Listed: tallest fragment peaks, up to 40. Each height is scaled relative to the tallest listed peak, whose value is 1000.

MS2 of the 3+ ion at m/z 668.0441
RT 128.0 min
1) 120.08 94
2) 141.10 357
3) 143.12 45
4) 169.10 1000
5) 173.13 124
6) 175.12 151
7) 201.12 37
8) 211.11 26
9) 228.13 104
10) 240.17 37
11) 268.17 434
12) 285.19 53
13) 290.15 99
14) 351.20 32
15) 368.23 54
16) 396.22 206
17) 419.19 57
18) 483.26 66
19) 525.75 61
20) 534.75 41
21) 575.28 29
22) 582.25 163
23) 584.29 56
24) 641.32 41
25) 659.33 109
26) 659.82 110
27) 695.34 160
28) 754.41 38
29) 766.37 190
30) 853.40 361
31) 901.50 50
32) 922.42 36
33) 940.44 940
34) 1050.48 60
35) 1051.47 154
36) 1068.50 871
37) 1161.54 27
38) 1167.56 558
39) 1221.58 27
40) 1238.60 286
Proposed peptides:
* SIFSAVLDELKVAQAPWK - 60%
* other - 40%
Neutral mass: 2001.110 Da
Ions assigned: 901.50 [y16 2+] | 201.12 [b2] | 173.13 [a2] | 120.08 [imm(F)]

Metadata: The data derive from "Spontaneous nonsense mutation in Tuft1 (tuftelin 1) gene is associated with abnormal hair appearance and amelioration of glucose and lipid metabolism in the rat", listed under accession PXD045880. Species: Rattus norvegicus. Experimental condition: strain: BXH6 recombinant inbred; material: liver; genotype: wild type. Proteins were subjected to digestion with trypsin. Mass spectrometer: Orbitrap Exploris 480. Fragmentation method: HCD.